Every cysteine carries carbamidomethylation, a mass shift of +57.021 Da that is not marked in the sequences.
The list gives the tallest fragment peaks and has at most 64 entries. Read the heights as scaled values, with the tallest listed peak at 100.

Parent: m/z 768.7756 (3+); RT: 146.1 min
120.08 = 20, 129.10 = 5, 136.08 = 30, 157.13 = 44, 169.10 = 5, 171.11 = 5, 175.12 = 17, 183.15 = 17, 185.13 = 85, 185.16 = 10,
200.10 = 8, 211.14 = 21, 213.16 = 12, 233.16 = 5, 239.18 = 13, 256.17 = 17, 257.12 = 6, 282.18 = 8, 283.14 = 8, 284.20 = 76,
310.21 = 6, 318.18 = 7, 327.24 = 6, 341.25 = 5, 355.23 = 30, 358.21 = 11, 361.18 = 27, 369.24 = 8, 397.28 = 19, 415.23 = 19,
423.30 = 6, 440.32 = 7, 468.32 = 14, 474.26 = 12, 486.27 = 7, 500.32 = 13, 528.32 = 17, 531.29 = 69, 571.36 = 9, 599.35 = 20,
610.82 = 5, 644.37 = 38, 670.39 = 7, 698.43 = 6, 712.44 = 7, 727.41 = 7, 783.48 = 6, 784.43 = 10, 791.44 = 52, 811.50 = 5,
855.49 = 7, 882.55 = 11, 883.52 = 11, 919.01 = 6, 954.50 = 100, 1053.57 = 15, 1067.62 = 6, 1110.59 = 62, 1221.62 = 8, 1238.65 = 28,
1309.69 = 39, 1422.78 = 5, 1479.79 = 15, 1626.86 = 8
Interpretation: ALVIAPLFGIAQGVYFIGIGER (secure, 99%)
Modifications: none | Calculated mass: 2303.3042 Da | Share of listed intensity explained: 82% | Backbone bonds with an ion: 18 of 21 | Protein match: Mitochondrial glutamate carrier 2 (Slc25a18, Q9DB41) | Position in protein: 293-314 | Order not fixed by the main ion series: A1-L2, P6-L7, G20-E21
Assignments:
immonium F	120.08
immonium Y	136.08
a2	157.13
AP internal	169.10
GI internal	171.11
y1	175.12
PL-28 internal	183.15
b2	185.13
LV-28 internal	185.16
AQ internal	200.10
PL internal	211.14
LV internal	213.16
AQG internal	257.12
IAP internal	282.18
b3	284.20
LFG internal	318.18
PLF internal	358.21
y3	361.18
b4	397.28
PLFG internal	415.23
a5	440.32
b5	468.32
y4	474.26
PLFGI internal	528.32
y5	531.29
PLFGIA internal	599.35
y11-18^2	610.82
y6	644.37
y7	791.44
b9	882.55
y17^2	919.01
y8	954.50
y9	1053.57
y10	1110.59
y11-17	1221.62
y11	1238.65
y12	1309.69
y13	1422.78
y14	1479.79
y15	1626.86

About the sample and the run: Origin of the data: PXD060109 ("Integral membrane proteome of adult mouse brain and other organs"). The biological material was derived from Mus musculus. Sample details: genotype: wild type; material: forebrain; extract: integral membrane fraction (carbonate-extracted); time: adult. The protein sample was treated with trypsin for digestion.